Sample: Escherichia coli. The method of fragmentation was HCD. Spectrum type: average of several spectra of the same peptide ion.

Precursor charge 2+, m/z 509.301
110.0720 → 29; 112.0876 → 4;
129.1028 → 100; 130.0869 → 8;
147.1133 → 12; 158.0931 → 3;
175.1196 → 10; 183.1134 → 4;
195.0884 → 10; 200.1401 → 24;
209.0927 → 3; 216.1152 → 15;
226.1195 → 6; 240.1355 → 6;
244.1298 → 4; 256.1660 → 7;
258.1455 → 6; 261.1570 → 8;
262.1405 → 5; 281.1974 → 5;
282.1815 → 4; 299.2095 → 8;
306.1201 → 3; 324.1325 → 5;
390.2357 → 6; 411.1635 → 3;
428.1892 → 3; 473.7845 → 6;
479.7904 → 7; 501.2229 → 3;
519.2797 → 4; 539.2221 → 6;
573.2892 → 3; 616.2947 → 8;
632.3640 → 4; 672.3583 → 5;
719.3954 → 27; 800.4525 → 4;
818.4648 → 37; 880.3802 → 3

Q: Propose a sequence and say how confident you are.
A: AKVSLEKDK, near certain, 99%

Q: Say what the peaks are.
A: 129.1028 (y1-H2O), 818.4648 (y7), 719.3954 (y6), 200.1401 (b2), 147.1133 (y1), 130.0869 (y1-NH3), 299.2095 (b3), 473.7845 (y8 2+), 390.2357 (y3), 281.1974 (b3-H2O), 262.1405 (y2), 800.4525 (y7-H2O), 519.2797 (y4), 282.1815 (b3-NH3), 632.3640 (y5), 183.1134 (b2-NH3), 244.1298 (y2-H2O)

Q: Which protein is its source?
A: D-3-phosphoglycerate dehydrogenase (serA, P0A9T0), residues 2 to 10.

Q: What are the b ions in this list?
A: b2 and b3.

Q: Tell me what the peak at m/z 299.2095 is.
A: Peak at m/z 299.2095, assigned b3: the first 3 residues (AKV), charge 1+.